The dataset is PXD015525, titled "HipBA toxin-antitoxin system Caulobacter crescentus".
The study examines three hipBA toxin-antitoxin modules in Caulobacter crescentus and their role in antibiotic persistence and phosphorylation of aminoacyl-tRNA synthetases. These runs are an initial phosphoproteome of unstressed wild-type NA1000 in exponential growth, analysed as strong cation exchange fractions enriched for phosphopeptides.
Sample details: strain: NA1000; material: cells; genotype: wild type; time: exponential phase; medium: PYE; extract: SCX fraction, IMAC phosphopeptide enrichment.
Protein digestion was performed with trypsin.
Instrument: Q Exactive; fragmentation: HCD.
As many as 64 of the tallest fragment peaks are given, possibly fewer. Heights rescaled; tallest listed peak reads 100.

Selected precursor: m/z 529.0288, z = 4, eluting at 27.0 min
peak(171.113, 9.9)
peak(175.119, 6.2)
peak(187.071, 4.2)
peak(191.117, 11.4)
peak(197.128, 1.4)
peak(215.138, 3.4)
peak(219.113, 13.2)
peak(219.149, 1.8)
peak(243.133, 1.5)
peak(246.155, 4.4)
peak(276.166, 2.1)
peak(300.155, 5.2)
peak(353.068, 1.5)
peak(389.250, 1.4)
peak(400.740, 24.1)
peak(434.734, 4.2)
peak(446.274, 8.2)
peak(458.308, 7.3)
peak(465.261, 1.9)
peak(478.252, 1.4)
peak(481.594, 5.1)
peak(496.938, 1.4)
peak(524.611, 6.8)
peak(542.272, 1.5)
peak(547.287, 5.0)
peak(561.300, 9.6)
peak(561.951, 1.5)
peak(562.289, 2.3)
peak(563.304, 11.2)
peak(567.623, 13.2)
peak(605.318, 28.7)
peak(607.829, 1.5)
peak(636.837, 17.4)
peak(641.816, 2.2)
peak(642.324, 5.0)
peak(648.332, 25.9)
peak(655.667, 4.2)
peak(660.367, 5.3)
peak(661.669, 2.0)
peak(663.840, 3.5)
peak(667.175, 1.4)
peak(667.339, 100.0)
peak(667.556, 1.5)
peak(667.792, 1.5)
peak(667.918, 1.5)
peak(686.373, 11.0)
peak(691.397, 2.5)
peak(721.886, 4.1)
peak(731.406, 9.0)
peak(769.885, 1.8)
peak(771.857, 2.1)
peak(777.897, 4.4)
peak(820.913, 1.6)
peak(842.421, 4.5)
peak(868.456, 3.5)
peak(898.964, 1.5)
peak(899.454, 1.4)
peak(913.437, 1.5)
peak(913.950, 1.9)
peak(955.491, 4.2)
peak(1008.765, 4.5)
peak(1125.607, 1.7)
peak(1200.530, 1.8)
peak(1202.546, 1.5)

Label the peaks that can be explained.
y1: 175.119
y4: 458.308
y7^2: 400.740
y8^2: 465.261
y10^2: 607.829
y12^2: 721.886
y12^3: 481.594
y13^3: 524.611
y14^3: 567.623
y15^3: 605.318
y16^3: 648.332
y17^3: 667.339
b2: 171.113
b3: 300.155
y11-NH3^2: 663.840
y13-NH3^2: 777.897
y14-NH3^2: 842.421
y15-NH3^2: 898.964
GE internal: 187.071
EL-CO internal: 215.138
EL internal: 243.133

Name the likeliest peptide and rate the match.
1. LGELEEVEREEARDLGLR	secure

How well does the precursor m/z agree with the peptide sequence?
Calculated m/z: 529.0276; error: +2.4 ppm.

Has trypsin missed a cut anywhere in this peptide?
2 in total, after R9 and R13.

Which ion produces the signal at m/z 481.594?
mz=481.594; ion=y12^3; description=the last 12 residues (VEREEARDLGLR), charge 3+